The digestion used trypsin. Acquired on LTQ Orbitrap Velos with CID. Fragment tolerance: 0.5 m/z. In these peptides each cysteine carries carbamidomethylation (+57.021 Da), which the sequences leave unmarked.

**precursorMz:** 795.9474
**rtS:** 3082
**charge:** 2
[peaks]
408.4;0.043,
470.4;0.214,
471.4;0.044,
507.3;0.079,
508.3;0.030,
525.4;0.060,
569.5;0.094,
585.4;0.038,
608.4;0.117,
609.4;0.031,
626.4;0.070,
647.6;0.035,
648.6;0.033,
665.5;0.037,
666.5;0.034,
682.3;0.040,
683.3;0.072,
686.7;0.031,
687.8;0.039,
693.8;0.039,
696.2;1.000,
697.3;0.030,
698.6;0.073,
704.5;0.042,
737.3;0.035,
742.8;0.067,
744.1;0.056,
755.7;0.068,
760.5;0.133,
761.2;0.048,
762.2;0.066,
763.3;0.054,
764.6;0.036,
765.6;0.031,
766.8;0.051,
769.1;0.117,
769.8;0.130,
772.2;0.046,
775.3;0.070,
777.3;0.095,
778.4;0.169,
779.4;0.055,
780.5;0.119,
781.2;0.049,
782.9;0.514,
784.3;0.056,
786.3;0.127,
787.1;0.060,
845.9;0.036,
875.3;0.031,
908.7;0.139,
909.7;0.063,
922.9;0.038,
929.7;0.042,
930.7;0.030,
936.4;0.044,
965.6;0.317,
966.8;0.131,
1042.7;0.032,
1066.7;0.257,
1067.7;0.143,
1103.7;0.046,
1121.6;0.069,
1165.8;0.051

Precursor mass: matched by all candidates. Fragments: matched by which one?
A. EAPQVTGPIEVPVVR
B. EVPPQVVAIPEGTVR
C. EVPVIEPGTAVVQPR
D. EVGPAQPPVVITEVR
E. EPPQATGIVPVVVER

The answer is A.

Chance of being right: 99%
Assigned peaks:
ion	m/z
y(13)²⁺	696.2
y(9)	965.6
y(10)	1066.7
y(4)	470.4
y(10) M+1	1067.7
y(8)	908.7
y(9) M+1	966.8
b(8)	780.5
b(6)-H2O	608.4
y(5)	569.5
b(5)-H2O	507.3
y(6)	698.6
b(7)	683.3
b(6)	626.4
b(11)	1121.6
y(8) M+1	909.7
b(5)	525.4
y(11)	1165.8
b(11)-H2O	1103.7
y(4) M+1	471.4
b(4)-H2O	408.4
b(7)-H2O	665.5